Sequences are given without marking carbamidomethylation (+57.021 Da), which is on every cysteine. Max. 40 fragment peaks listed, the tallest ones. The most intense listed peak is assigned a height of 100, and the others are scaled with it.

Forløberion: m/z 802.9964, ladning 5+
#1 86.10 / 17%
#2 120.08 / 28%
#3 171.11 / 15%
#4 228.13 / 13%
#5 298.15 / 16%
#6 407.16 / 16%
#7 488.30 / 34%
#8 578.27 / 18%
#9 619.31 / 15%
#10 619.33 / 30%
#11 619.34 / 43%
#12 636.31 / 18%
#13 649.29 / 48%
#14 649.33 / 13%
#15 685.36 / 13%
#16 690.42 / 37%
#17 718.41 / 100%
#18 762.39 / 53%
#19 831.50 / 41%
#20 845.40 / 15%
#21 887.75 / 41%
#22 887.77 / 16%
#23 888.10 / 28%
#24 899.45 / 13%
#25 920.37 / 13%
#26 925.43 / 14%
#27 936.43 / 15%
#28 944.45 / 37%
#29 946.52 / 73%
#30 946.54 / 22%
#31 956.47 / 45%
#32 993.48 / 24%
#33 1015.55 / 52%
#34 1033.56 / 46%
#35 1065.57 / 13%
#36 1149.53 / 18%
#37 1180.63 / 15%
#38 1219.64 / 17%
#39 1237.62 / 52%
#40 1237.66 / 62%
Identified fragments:
y5+	578.27
y6+	649.29
y7+	762.39
y8+	899.45
y9+	956.47
y26+++	887.75
y27+++	925.43
y28+++	944.45
y29+++	993.48
b4+	488.30
b5+	619.34
b6+	718.41
b7+	831.50
b8+	946.52
b9+	1033.56
b10+	1180.63
b11+	1237.66
b11++	619.33
b9-H2O+	1015.55
b11-H2O+	1219.64
a6+	690.42
int(DSFG)	407.16
imm(L/I)	86.10
imm(F)	120.08
Leading candidate: RAFIMVLDSFGIGATEDAERFGDVGADTLGHIAEACAK (prob. 0.90)
Mods: only the fixed ones
Explained intensity: 75%
Cleavages seen: 14 of 37
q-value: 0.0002
Species: Escherichia coli
Measured neutral mass: 4009.946 Da
Residues whose order the peaks leave open: R1-I4, G13-L29, E34-K38

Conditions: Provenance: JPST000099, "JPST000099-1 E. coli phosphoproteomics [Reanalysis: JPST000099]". Source species: Escherichia coli. The sample: extract: phosphopeptide enrichment. Digestion: trypsin. Instrument | TripleTOF 5600.